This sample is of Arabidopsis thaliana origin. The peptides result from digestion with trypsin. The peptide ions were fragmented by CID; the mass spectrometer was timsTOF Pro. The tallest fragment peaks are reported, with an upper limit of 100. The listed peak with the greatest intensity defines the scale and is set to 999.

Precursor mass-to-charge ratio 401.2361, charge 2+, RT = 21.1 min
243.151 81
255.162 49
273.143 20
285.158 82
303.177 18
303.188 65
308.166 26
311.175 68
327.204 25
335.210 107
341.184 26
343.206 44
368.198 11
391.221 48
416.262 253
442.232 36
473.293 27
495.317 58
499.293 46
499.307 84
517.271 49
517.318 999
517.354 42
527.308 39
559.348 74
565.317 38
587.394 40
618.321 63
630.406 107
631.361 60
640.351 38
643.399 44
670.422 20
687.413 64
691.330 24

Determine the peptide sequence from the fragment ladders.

Precursor m/z 401.2361 at 2+ works out to 800.458 Da neutral mass.

The y ions, taken from the C-terminus, build up from water plus a proton (19.018):
y 303.177: +284.159 = a gap that may be Q + R (this step gives no order)
y 416.262: +113.085 = L/I
y 517.318: +101.056 = T
y 630.406: +113.088 = L/I
y 687.413: +57.007 = G
Interval from the last y ion to the full peptide (MH+): 114.05 = a mass that would fit N, or G + G

b ions, from the N-terminus, starting at a proton (1.007):
b 285.158: +284.151 = a gap that may be Q + R (this step gives no order)
b 499.293: +214.135 = a gap that may be L/I + T (this step gives no order)
Subtracting water and the last b ion from MH+: 284.16 = a gap that may be Q + R (this step gives no order)

From these steps alone: <gap 114.05>GLTL<gap 284.159>. L = Leu or Ile.

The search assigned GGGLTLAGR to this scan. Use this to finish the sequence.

The gap of 114.05 is GG, calculated 114.043.
The gap of 284.159 is AGR, calculated 284.160.
The peptide's calculated mass is 800.450 Da.

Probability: 98%
Identified fragments: y5 = 517.32; y4 = 416.26; y7-H2O^2 = 335.21; y6 = 630.41; y5-H2O = 499.31; b4 = 285.16; y7 = 687.41; b6 = 499.29; y3 = 303.18; b5-H2O = 368.20